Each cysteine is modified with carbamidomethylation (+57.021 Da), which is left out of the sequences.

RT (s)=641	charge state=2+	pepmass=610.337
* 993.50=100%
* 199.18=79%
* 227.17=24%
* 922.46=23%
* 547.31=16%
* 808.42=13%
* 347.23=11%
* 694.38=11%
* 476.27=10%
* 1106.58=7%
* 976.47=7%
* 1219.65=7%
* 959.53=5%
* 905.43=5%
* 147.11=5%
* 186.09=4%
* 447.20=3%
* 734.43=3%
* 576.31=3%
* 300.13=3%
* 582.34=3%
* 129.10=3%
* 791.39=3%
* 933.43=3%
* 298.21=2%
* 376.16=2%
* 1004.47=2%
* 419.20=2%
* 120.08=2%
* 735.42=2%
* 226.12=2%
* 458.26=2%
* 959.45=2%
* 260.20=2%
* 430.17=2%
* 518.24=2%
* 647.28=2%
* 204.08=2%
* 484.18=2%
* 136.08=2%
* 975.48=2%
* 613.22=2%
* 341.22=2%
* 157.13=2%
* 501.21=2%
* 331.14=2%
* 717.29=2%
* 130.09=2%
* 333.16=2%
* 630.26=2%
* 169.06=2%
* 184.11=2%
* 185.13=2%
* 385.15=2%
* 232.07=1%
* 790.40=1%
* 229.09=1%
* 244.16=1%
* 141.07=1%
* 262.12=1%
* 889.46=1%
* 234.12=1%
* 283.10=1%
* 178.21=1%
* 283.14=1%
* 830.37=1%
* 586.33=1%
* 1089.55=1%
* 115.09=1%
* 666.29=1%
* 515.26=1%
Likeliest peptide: LIANNFAESLK
Probability: 99%
Modified residues: none; Molecular formula: C55H90N14O17; Calculated monoisotopic mass: 1218.6608 Da; Backbone bonds with an ion: 10 of 10; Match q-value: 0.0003; Measured neutral mass: 1218.659 Da
Interpreted peaks: 147.11 y1, 260.20 y2, 347.23 y3, 476.27 y4, 547.31 y5, 694.38 y6, 808.42 y7, 922.46 y8, 993.50 y9, 1106.58 y10, 227.17 b2, 298.21 b3, 129.10 y1-H2O, 130.09 y1-NH3, 458.26 y4-H2O, 790.40 y7-H2O, 791.39 y7-NH3, 905.43 y8-NH3, 975.48 y9-H2O, 976.47 y9-NH3, 1089.55 y10-NH3, 199.18 a2, 157.13 int IA-CO, 185.13 int IA, 186.09 int AN, 229.09 int NN, 234.12 int NF-CO, 262.12 int NF, 300.13 int ANN, 333.16 int NFA, 376.16 int NNF, 447.20 int ANNF, 120.08 F immonium

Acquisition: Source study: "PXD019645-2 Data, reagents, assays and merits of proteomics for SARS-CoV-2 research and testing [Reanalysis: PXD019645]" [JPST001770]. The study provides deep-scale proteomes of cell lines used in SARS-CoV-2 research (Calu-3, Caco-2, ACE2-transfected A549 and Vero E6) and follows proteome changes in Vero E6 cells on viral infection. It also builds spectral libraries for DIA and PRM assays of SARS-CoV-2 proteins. Proteins were subjected to digestion with trypsin. The spectra were recorded on Orbitrap Fusion Lumos.